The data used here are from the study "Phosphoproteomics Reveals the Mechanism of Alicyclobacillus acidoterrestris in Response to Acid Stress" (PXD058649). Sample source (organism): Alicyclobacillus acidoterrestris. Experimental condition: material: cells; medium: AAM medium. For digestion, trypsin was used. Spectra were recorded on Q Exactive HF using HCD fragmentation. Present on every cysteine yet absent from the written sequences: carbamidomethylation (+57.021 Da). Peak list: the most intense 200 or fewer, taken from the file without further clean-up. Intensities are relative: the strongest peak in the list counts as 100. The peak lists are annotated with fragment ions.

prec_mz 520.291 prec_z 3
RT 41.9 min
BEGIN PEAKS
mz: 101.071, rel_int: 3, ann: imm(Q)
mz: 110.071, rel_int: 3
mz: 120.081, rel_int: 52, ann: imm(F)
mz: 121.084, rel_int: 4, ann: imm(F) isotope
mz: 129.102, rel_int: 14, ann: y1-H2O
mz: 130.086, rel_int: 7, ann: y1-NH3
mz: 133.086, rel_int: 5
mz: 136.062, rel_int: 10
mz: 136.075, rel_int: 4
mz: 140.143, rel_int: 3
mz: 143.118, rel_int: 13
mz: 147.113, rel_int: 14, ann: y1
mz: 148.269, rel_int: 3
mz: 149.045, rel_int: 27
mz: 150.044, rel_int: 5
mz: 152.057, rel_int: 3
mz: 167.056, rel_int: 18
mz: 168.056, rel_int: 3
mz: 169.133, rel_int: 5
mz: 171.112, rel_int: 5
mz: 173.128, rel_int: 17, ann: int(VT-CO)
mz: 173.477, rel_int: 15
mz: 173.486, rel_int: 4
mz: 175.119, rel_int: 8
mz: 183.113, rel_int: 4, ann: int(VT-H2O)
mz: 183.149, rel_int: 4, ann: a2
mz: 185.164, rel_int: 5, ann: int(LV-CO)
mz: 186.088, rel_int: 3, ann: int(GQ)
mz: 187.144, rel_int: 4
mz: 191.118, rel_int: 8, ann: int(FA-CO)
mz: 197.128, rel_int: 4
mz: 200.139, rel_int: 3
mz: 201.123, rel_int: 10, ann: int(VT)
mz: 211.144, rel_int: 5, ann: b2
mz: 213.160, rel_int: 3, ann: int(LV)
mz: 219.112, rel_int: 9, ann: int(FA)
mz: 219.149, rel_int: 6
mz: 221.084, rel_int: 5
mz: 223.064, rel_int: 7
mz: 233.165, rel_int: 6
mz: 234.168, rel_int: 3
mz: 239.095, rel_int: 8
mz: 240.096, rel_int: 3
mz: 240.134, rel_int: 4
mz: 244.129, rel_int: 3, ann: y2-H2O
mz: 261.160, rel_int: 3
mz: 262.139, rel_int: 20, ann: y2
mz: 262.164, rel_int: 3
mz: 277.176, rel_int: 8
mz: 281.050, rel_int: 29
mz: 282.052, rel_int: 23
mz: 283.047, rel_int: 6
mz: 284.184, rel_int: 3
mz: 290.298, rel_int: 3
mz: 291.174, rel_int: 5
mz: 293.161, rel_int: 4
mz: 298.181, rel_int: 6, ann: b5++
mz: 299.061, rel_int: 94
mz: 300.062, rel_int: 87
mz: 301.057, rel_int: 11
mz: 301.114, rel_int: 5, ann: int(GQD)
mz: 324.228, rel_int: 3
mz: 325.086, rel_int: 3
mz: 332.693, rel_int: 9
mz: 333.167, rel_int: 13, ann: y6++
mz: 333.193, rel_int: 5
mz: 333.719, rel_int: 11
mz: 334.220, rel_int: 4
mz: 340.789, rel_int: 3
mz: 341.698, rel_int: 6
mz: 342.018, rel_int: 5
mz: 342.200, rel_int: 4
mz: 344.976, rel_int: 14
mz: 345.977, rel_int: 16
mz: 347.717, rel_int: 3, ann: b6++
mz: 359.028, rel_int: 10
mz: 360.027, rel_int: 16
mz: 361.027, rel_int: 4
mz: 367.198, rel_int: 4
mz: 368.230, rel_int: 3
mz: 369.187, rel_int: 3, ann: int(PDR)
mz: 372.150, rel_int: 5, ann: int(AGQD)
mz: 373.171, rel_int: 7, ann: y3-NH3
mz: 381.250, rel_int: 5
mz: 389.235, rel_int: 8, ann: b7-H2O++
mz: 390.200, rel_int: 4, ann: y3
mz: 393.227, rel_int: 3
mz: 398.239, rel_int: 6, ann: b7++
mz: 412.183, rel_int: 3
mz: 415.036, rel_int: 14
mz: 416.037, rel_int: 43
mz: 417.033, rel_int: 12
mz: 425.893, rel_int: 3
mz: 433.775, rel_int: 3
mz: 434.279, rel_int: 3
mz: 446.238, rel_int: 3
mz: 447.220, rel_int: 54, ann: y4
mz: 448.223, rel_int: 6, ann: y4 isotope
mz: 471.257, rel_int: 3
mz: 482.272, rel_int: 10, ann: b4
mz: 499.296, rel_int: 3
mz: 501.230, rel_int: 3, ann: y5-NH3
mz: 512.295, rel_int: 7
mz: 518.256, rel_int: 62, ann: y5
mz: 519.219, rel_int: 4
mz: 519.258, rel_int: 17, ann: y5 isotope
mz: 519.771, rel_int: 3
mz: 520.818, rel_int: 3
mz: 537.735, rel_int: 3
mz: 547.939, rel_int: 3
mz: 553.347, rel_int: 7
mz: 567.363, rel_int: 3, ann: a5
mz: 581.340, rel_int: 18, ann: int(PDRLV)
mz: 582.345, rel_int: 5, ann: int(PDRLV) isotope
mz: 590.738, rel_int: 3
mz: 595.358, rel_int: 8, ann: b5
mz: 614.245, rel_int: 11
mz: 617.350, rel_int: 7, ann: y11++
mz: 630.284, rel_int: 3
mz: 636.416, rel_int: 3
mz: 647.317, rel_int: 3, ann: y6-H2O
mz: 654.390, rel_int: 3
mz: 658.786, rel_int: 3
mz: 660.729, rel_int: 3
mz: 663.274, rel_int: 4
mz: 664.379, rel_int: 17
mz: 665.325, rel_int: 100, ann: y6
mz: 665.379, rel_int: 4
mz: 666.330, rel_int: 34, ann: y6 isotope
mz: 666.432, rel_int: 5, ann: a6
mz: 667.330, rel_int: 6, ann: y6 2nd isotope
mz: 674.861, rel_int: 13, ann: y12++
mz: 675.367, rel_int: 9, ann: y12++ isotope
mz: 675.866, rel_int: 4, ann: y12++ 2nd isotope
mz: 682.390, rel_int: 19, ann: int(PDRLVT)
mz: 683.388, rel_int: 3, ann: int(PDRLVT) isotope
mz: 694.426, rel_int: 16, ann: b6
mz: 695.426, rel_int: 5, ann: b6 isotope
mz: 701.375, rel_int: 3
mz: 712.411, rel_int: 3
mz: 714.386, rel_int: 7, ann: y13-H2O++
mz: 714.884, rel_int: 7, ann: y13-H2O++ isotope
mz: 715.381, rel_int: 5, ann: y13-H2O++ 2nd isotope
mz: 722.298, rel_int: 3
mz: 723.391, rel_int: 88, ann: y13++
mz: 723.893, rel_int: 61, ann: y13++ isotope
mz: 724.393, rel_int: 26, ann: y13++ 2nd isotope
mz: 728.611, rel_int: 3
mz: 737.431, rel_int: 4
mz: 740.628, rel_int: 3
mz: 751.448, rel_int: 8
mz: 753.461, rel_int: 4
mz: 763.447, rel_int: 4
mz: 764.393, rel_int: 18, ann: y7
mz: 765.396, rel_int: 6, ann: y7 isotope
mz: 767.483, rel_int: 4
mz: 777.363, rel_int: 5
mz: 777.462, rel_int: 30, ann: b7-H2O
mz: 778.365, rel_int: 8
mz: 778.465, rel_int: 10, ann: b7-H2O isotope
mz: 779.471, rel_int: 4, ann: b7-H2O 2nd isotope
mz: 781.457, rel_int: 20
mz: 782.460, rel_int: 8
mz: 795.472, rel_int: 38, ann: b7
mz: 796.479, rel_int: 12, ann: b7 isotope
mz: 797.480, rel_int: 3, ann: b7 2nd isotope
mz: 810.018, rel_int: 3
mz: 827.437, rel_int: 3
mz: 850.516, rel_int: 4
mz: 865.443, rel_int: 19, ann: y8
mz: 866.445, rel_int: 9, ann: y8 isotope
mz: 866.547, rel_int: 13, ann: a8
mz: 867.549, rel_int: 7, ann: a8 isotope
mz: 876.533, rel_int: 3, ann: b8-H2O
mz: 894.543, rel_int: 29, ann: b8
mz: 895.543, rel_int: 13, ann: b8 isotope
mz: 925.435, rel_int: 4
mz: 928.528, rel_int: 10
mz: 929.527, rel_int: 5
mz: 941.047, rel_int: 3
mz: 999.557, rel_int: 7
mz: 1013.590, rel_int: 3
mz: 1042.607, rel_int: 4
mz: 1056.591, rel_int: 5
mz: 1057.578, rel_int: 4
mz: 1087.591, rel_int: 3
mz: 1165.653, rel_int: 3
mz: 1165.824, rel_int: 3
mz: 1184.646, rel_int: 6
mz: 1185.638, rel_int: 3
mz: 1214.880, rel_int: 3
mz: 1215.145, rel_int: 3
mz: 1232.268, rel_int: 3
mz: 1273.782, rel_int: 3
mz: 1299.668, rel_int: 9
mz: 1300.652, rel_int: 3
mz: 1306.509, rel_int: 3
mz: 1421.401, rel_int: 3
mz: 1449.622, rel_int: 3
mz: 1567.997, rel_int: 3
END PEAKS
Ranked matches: {"LPDRLVTVFAGQDK": "confident, 99%"}
PTMs: none; Monoisotopic mass: 1557.8515 Da; Organism: Alicyclobacillus acidoterrestris; Observed mass: 1557.851 Da